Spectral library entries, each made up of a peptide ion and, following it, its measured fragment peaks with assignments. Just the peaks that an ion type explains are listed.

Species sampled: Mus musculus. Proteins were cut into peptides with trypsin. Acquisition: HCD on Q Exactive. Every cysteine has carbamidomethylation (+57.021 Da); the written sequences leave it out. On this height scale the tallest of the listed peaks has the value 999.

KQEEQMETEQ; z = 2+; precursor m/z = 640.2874
101.071 252 imm. Q
101.108 45 a1
102.055 428 imm. E
104.053 79 imm. M
129.066 56 y1-H2O
130.050 514 y1-NH3
147.077 999 y1
203.103 149 internal ET-CO
213.087 133 internal ET-H2O
231.098 137 internal ET
240.136 114 b2-NH3
258.109 315 y2-H2O
276.119 77 y2
313.150 64 b5-H2O(2+)
369.178 50 b3-NH3
377.165 78 y3
386.204 55 b3
515.247 81 b4
774.337 114 b6
903.381 148 b7
986.431 83 b8-H2O
987.420 58 b8-NH3
1004.438 81 b8
1115.458 54 b9-H2O
1133.470 88 b9
Confidence in the match: confident, 99%

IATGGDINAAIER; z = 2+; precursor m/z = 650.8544
102.055 349 imm. E
112.087 149 imm. R-NH3
157.134 622 a2
175.119 870 y1
185.129 999 b2
216.099 189 internal TGG
304.160 169 y2
331.126 223 internal TGGD
417.246 132 y3
488.284 180 y4
558.784 179 y11(2+)
559.330 216 y5
641.841 253 prec-H2O(2+)
673.361 663 y6
786.449 367 y7
958.490 262 y9
1015.525 597 y10
1116.578 562 y11
1187.608 238 y12
Confidence in the match: confident, 99%

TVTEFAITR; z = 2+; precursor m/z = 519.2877
72.081 283 imm. V
74.060 150 a1
84.045 103 imm. E-H2O
86.097 747 imm. L/I
102.055 58 imm. E
120.081 231 imm. F
173.129 999 a2
175.119 149 y1
201.124 285 b2
203.103 50 internal TE-CO
231.097 79 internal TE
302.173 33 b3
460.288 59 y4
607.360 167 y5
736.398 80 y6
837.448 490 y7
Confidence in the match: confident, 98%